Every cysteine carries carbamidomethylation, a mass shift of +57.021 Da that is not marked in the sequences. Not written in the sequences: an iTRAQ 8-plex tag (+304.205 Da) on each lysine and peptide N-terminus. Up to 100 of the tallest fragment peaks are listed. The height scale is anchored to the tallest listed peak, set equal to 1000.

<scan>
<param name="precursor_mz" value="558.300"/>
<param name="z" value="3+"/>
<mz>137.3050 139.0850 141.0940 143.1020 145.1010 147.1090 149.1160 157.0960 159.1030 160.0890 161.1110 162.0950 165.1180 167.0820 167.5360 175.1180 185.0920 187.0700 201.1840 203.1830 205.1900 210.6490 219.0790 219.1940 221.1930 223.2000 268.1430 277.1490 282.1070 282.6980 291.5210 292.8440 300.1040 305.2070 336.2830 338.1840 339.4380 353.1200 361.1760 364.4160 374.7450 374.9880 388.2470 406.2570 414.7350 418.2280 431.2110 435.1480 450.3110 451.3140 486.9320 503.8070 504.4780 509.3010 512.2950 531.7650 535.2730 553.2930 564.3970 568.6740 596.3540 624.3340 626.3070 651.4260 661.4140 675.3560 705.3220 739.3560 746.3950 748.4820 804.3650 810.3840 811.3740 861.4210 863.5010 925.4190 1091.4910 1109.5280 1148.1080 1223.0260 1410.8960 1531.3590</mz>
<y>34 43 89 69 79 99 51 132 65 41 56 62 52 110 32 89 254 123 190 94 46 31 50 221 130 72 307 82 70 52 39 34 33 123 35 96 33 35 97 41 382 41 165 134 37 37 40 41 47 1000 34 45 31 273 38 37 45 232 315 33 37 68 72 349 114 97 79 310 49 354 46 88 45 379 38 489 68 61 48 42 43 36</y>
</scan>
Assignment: TM(ox)ADADPSIK
Probability correct: 90%
Modified residues: oxidation on M2
Explained intensity: 55%
Cleavages seen: 9 of 9
Neutral mass: 1671.878 Da
Order taken from the database: none
Fragment annotation: y1 = 451.3140; y2 = 564.3970; y2++ = 282.6980; y3 = 651.4260; y4 = 748.4820; y4++ = 374.7450; y5 = 863.5010; b1 = 406.2570; b2 = 553.2930; b3 = 624.3340; b4 = 739.3560; b5 = 810.3840; b6 = 925.4190; b2-H2O = 535.2730; b4-CH4SO = 675.3560; b5-CH4SO = 746.3950; b6-CH4SO = 861.4210; b8-H2O = 1091.4910; int. PS-CO = 157.0960; int. PS-H2O = 167.0820; int. PS = 185.0920; int. AD = 187.0700; int. M(ox)A = 219.0790

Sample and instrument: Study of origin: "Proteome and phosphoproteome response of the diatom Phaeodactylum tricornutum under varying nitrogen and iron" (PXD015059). The origin of the sample is Phaeodactylum tricornutum. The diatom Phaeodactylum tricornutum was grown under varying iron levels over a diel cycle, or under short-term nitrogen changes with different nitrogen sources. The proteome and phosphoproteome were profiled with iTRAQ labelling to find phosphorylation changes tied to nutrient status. Experimental condition: material: cells. The sample was digested using trypsin. Tandem mass spectra were obtained on LTQ Orbitrap Velos.